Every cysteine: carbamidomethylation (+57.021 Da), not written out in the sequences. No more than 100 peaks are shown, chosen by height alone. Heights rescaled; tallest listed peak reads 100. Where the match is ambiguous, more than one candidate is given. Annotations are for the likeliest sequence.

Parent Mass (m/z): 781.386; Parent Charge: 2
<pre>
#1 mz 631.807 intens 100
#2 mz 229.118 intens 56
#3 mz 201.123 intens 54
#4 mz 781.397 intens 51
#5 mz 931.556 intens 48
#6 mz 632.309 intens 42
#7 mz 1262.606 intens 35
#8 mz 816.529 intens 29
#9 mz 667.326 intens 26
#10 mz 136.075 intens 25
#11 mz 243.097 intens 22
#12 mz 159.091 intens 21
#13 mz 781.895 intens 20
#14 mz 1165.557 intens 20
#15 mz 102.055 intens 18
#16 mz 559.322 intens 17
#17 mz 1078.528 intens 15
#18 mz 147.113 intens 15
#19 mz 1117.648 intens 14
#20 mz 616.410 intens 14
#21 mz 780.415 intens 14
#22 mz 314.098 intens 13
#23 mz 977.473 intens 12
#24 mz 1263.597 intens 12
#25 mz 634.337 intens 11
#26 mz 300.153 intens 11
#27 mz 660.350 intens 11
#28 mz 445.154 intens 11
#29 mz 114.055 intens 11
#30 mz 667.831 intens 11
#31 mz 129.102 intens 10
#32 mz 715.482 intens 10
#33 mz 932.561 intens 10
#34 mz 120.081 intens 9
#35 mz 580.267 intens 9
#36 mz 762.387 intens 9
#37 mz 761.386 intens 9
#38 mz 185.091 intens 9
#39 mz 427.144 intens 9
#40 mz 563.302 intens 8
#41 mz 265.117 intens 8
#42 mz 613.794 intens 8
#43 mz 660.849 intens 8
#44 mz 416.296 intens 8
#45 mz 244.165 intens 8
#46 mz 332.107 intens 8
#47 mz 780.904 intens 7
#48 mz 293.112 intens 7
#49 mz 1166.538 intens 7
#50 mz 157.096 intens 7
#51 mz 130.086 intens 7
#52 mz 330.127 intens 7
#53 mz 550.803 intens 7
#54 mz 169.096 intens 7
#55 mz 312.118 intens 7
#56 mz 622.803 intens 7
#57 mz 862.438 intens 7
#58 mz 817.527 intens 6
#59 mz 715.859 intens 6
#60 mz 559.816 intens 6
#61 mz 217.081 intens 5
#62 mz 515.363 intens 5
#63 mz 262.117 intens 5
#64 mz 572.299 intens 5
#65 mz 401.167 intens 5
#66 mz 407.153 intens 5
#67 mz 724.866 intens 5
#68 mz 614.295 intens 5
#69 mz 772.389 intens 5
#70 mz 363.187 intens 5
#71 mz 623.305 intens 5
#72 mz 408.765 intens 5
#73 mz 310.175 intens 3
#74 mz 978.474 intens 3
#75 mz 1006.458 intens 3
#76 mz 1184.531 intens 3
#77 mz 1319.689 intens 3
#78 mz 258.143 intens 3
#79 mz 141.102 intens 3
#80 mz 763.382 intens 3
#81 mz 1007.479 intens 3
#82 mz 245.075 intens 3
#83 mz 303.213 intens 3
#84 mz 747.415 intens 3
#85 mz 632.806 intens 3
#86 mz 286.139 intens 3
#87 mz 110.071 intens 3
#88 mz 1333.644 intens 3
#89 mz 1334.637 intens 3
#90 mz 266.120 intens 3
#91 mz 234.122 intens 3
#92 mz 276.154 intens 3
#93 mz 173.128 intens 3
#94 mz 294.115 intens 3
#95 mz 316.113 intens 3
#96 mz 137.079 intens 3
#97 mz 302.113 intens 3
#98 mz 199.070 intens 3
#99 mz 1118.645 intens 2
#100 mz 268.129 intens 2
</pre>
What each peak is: 147.113 = y1; 276.154 = y2; 363.187 = y3; 563.302 = y5; 634.337 = y6; 747.415 = y7; 862.438 = y8; 977.473 = y9; 1078.528 = y10; 1165.557 = y11; 1262.606 = y12; 631.807 = y12^2; 1333.644 = y13; 667.326 = y13^2; 229.118 = b2; 300.153 = b3; 129.102 = y1-18; 130.086 = y1-17; 258.143 = y2-18; 622.803 = y12-18^2; 201.123 = a2; 141.102 = int. AP-28; 157.096 = int. PS-28; 169.096 = int. AP; 185.091 = int. PS; 199.070 = int. TD-18; 217.081 = int. TD; 268.129 = int. PST-18; 286.139 = int. PST; 314.098 = int. TDD-18; 332.107 = int. TDD; 401.167 = int. PSTD; 102.055 = E immonium; 623.305 = y12-18^2+i; 632.309 = y12^2+i; 632.806 = y12^2+2i; 667.831 = y13^2+i; 978.474 = y9+i; 1334.637 = y13+i
Candidate peptides:
- DIAPSTDDLASLSEK (firm)
Modifications: none; Elemental formula: C65H108N16O28; Theoretical neutral mass: 1560.7519 Da; Intensity explained: 49%; Bond coverage: 12 of 14; Protein: Microfibrillar-associated protein 5 (MFAP5, Q13361); Residues: 64-78; Observed mass: 1560.757 Da

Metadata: The sample material stems from Homo sapiens. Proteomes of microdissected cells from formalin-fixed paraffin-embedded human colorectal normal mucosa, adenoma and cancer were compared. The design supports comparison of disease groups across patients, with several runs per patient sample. Recorded for this sample: material: colorectal tissue, microdissected cells (FFPE); clinical group: normal mucosa. Fragmented using HCD.